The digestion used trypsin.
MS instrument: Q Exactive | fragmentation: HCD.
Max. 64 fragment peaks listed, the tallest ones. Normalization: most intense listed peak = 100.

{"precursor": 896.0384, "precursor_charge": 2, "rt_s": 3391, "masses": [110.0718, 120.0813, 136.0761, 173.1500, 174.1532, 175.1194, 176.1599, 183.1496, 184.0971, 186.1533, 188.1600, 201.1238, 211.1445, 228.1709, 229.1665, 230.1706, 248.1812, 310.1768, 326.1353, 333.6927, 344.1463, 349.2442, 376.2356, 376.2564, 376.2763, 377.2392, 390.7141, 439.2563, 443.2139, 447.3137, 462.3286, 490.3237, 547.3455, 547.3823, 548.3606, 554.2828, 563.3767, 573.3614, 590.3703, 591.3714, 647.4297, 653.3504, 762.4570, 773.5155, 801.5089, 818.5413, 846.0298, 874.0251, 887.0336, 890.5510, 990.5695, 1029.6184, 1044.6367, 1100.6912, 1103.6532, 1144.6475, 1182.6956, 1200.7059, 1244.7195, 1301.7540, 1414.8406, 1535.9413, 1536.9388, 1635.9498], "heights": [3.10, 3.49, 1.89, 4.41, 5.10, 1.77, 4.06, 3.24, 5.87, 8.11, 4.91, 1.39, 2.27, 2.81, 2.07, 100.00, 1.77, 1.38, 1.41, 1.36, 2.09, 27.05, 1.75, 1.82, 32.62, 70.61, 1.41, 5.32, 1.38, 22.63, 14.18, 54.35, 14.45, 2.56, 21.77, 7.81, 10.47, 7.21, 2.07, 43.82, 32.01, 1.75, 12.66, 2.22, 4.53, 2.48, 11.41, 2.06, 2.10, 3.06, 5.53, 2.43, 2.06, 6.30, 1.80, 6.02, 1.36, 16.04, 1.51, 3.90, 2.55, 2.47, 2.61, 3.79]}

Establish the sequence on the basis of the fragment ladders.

The precursor at m/z 896.0384, charge 2+, has a neutral mass of 1790.062 Da.

For the y series, read from the C-terminus and start from water plus a proton (19.018):
y1 376.2763: +357.2585 = K(+229.16)
y2 447.3137: +71.0374 = A
y3 548.3606: +101.0469 = T
y4 647.4297: +99.0691 = V
y5 762.4570: +115.0273 = D
y? 990.5695: +228.1125 = possibly D + L/I, or E + V, or M + P
y? 1103.6532: +113.0837 = L/I
y? 1200.7059: +97.0527 = P
y? 1301.7540: +101.0481 = T
y? 1414.8406: +113.0866 = L/I
MH+ minus the last y ion: 376.23 = F with the terminal +229.16

From the N-terminus, the b series, with one proton (1.007) as its origin:
b1 377.2392: +376.2319 = F with the terminal +229.16
b2 490.3237: +113.0845 = L/I
b3 591.3714: +101.0477 = T
b5 801.5089: +210.1375 = possibly L/I + P
b? 1029.6184: +228.1095 = possibly D + L/I, or E + V, or M + P
b? 1144.6475: +115.0291 = D

That gives (tmt)-FLTPL[228.1095]DVTAK(tmt); these steps do not settle the rest. Leu and Ile weigh the same, so both are written L.

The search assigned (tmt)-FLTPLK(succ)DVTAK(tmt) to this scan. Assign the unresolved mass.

K(succ) weighs 228.111, for the gap of 228.1095.
Calculated mass 1790.060 Da; observed 1790.062 Da.

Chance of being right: 90%
What each peak is: whole tag (230.1706), b1 (377.2392), b2 (490.3237), b3 (591.3714), y1 (376.2763), y4 (647.4297), a1 (349.2442), y2 (447.3137), y3 (548.3606), y8 (1200.7059), a2 (462.3286), y5 (762.4570), a3 (563.3767), int. PLK(succ)D (554.2828), b3-H2O (573.3614), b7 (1144.6475), y6 (990.5695), int. PLK(succ) (439.2563), b5 (801.5089), y9 (1301.7540), immonium F (120.0813), int. PL-CO (183.1496), y10 (1414.8406), b6 (1029.6184), int. PL (211.1445), a5 (773.5155), parent-H2O++ (887.0336), int. K(succ)D (344.1463), y7 (1103.6532), int. PLK(succ)DV (653.3504), int. VT (201.1238), int. K(succ)DV (443.2139), y8-H2O (1182.6956)